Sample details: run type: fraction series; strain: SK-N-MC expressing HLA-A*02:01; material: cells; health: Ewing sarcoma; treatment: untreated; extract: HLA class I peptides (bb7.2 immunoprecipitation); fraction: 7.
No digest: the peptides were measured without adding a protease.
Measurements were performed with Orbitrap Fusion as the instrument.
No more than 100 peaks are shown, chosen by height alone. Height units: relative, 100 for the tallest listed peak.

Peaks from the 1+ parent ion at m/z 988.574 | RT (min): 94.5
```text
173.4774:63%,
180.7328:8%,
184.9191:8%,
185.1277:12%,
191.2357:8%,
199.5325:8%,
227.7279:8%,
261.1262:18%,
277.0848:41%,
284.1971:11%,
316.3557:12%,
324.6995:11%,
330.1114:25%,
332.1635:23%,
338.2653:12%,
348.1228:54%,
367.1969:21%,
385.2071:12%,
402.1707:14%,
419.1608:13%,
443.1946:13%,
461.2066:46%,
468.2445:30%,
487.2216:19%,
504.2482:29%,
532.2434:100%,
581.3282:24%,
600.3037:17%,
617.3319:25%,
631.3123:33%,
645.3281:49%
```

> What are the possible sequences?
{"ALM(ox)EALVLI": "near certain, 99%"}

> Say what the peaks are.
185.1277 is b2, 284.1971 is internal-ALV, 330.1114 is internal-M(ox)EA-H2O, 332.1635 is b3, 348.1228 is internal-M(ox)EA, 443.1946 is b4-H2O, 461.2066 is b4, 468.2445 is b5-CH4SO, 504.2482 is a5, 532.2434 is b5, 581.3282 is b6-CH4SO, 617.3319 is a6, 645.3281 is b6

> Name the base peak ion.
m/z 532.2434 is due to b5, that is, the first 5 residues (ALMEA), charge 1+.